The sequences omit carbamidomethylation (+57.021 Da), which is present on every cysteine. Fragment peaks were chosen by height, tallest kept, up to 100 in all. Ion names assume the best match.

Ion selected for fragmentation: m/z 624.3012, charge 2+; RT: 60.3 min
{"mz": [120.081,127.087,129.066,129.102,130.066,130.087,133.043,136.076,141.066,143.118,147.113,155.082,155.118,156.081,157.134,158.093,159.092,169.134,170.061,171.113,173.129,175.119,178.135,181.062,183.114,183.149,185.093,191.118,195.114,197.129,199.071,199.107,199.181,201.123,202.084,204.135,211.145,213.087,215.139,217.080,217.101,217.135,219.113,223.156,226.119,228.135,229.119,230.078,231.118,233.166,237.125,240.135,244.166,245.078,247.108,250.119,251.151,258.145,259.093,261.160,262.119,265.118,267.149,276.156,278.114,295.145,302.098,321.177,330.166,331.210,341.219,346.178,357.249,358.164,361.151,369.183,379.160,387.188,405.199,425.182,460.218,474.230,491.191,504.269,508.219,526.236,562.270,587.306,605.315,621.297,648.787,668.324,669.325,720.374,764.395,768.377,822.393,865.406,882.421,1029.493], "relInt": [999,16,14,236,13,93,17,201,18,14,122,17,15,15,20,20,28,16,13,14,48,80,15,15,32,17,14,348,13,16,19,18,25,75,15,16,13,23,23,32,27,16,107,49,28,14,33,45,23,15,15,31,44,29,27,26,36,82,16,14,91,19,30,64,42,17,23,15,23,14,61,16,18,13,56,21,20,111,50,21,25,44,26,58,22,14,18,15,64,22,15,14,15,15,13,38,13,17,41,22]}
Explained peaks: 147.113 = y1 +K | 276.156 = y2 +E | 405.199 = y3 +E | 504.269 = y4 +V | 605.315 = y5 +T | 768.377 = y6 +Y | 882.421 = y7 +N | 1029.493 = y8 +F | 219.113 = b2 +AF | 129.102 = y1-H2O | 130.087 = y1-NH3 | 258.145 = y2-H2O | 387.188 = y3-H2O | 587.306 = y5-H2O | 191.118 = a2 | 173.129 = TV-CO internal | 183.114 = TV-H2O internal | 201.123 = TV internal | 229.119 = VE internal | 237.125 = YT-CO internal | 247.108 = YT-H2O internal | 250.119 = NY-CO internal | 259.093 = EE internal | 262.119 = FN internal | 265.118 = YT internal | 267.149 = FF-CO internal | 278.114 = NY internal | 295.145 = FF internal | 330.166 = TVE internal | 358.164 = VEE internal | 361.151 = NYT-H2O internal | 379.160 = NYT internal | 425.182 = FNY internal | 120.081 = imm F | 136.076 = imm Y
Best candidate: AFFNYTVEEK 99%
Modifications: none
Theoretical neutral mass: 1246.5870 Da
Explained intensity: 70%
Bond coverage: 8 of 9
From protein: SsrA-binding protein (smpB, Q73MP4)
Species: Treponema denticola
Precursor neutral mass: 1246.588 Da
Order not shown by the fragments: A1-F2
Probably mixed in: LINKDEEYM[Oxidation]VFPSDR (3+), giving 175.119 = y1 | 341.219 = b3 | 474.230 = y4 | 621.297 = y5 | 720.374 = y6

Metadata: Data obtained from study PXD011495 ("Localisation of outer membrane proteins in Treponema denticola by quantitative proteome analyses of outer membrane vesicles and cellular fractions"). Organism of origin: Treponema denticola ATCC 35405. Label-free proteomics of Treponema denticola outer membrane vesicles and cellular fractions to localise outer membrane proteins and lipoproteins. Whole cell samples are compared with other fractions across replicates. Sample conditions: strain: ATCC 35405. The digest was prepared with trypsin. MS/MS on Q Exactive, fragmentation by HCD.